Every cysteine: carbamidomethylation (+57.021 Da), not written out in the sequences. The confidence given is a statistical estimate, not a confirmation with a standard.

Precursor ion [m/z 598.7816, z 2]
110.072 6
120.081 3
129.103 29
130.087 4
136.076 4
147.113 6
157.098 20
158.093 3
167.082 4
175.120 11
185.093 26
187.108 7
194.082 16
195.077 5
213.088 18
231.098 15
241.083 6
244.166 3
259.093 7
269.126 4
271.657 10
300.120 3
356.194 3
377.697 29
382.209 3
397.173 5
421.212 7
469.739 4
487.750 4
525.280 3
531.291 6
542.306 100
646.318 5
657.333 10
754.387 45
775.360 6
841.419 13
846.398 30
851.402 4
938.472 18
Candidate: EEPSPDPAQAR
Assignment confidence: very strong
Next best: n/a
PTMs: none
Elemental formula: C49H77N15O20
Precursor error: +1.4 ppm
Source protein: Tubby-related protein 1 (TULP1, O00294)
Position in protein: 72-82
Species: Homo sapiens
Observed mass: 1195.549 Da
Peak labels:
175.120	y1
542.306	y5
271.657	y5++
657.333	y6
754.387	y7
377.697	y7++
841.419	y8
421.212	y8++
938.472	y9
469.739	y9++
259.093	b2
158.093	y1-NH3
525.280	y5-NH3
241.083	b2-H2O
231.098	a2
157.098	int PS-CO
167.082	int PS-H2O
185.093	int PS
213.088	int PD
300.120	int SPD
397.173	int PSPD

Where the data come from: Sample: Homo sapiens. The digest was prepared with trypsin. For these spectra the fragmentation method was HCD.